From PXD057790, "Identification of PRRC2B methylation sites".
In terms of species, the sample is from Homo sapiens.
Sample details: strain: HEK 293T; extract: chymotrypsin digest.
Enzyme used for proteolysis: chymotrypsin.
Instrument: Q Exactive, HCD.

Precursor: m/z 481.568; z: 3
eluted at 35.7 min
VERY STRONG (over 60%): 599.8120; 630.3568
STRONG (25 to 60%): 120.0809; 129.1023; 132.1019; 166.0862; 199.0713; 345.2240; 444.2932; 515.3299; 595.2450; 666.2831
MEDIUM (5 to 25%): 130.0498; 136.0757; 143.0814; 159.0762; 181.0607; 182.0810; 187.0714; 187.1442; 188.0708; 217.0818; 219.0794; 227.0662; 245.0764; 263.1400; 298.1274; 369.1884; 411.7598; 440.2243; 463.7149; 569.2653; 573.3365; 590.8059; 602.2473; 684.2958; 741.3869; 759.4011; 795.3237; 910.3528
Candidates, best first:
  EDPRDAEDAVRGL	99%
Modified residues: none | Backbone bonds with an ion: 7 of 12 | Order not shown by the fragments: E1-D2, P3-A6, R11-G12
Assigned peaks:
- 132.1019: y1
- 345.2240: y3
- 444.2932: y4
- 515.3299: y5
- 630.3568: y6
- 759.4011: y7
- 599.8120: y11++
- 245.0764: b2
- 684.2958: b6
- 741.3869: y7-H2O
- 590.8059: y11-H2O++
- 227.0662: b2-H2O
- 595.2450: b5-H2O
- 298.1274: b5-H2O++
- 666.2831: b6-H2O
- 795.3237: b7-H2O
- 910.3528: b8-H2O
- 217.0818: a2
- 159.0762: internal-DA-CO
- 187.0714: internal-DA
- 369.1884: internal-DPR
- 440.2243: internal-PRDA
- 569.2653: internal-PRDAE